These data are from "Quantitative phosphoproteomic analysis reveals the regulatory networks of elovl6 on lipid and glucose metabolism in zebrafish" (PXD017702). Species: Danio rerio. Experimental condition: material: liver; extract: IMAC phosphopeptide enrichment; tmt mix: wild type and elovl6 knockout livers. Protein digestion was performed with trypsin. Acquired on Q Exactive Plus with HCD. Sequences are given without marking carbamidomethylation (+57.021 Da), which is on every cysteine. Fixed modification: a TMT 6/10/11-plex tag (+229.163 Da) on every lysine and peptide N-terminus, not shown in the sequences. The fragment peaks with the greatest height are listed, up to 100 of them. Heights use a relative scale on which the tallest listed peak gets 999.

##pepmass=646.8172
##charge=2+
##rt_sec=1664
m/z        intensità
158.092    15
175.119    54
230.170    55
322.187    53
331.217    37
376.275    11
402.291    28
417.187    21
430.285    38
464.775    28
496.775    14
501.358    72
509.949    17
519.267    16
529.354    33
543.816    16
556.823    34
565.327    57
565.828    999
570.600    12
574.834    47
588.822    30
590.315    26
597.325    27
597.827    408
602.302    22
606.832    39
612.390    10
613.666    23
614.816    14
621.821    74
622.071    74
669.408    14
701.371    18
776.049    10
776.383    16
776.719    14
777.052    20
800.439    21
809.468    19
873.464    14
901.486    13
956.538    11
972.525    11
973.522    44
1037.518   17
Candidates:
  TVVM[Oxidation]GAS[Phospho]FR [high]
Molecular formula: C50[13C]4H91N13[15N]O18PS | Theoretical neutral mass: 1291.6199 Da | From protein: Transaldolase (taldo1, Q6P6Y0)
Peak annotations:
158.092 y1-NH3
175.119 y1
230.170 tag ion
322.187 y2
331.217 b1
402.291 a2
430.285 b2
501.358 a3
519.267 y5-H3PO4
529.354 b3
597.827 prec-H3PO4²⁺
612.390 b4-CH4SO
614.816 prec-CH4SO²⁺
669.408 b5-CH4SO
873.464 b7-H3PO4